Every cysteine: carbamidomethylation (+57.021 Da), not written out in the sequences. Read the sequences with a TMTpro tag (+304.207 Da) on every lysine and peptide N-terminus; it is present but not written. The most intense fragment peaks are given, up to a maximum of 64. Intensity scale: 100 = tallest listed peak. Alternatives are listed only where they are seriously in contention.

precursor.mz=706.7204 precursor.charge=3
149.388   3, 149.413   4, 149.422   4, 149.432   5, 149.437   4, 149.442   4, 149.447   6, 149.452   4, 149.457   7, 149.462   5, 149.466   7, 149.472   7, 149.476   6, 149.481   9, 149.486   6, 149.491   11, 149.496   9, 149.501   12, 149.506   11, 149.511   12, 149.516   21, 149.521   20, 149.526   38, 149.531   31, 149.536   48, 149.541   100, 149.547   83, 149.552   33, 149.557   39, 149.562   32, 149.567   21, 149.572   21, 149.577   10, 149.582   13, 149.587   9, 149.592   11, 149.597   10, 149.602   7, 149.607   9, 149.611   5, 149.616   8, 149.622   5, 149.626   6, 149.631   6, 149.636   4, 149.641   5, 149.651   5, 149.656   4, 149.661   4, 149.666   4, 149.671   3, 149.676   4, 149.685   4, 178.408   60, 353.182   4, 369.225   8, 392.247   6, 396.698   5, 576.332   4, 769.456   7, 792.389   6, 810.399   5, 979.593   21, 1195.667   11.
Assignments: {"369.225": "y3+", "769.456": "y7+", "979.593": "y9+", "1195.667": "y11+", "392.247": "b1+", "576.332": "b3+", "810.399": "b5+", "792.389": "b5-H2O+"}
Best candidate: SPSM[+15.9949]SISEPISVTLPPR
Match confidence: high, 90%
Chemical formula: C86[13C]7H157N21[15N]2O30S | Theoretical neutral mass: 2117.1363 Da | Cleavages seen: 7 of 16 | Order not shown by the fragments: P2-S3, M4-S5, S7-E8, P9-I10, S11-L14, P15-R17

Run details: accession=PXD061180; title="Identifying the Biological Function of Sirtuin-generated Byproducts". Taxon: Homo sapiens. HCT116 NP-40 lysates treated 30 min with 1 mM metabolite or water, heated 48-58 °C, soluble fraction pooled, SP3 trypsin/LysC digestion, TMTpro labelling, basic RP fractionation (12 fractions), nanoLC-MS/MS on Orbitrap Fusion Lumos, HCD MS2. Digestion of the proteins employed trypsin. Instrument and fragmentation method: Orbitrap Fusion Lumos, HCD.